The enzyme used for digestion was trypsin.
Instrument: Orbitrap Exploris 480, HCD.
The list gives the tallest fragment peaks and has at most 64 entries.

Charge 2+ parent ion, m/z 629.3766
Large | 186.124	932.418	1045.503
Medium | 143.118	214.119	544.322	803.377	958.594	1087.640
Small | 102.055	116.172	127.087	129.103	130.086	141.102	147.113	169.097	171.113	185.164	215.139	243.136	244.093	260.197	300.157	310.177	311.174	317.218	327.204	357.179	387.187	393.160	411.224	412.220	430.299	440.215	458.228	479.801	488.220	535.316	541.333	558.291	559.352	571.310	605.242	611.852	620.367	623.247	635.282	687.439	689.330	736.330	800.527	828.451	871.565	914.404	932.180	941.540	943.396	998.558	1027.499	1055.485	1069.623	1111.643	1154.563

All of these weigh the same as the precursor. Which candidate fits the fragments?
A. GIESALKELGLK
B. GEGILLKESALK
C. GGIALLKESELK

A.

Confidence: 99%
Annotation: 143.118 is a2; 958.594 is y9; 1087.640 is y10; 544.322 is y10^2+; 171.113 is b2; 479.801 is y9^2+; 800.527 is y7; 147.113 is y1; 535.316 is y10-H2O^2+; 687.439 is y6; 871.565 is y8; 129.103 is y1-H2O; 559.352 is y5; 430.299 is y4; 828.451 is b8; 620.367 is precursor-H2O^2+; 300.157 is b3; 130.086 is y1-NH3; 998.558 is b10; 440.215 is b5-H2O; 1069.623 is y10-H2O; 941.540 is b9; 541.333 is y5-H2O; 317.218 is y3; 102.055 is imm(E); 1111.643 is b11; 260.197 is y2; 458.228 is b5; 387.187 is b4; 571.310 is b6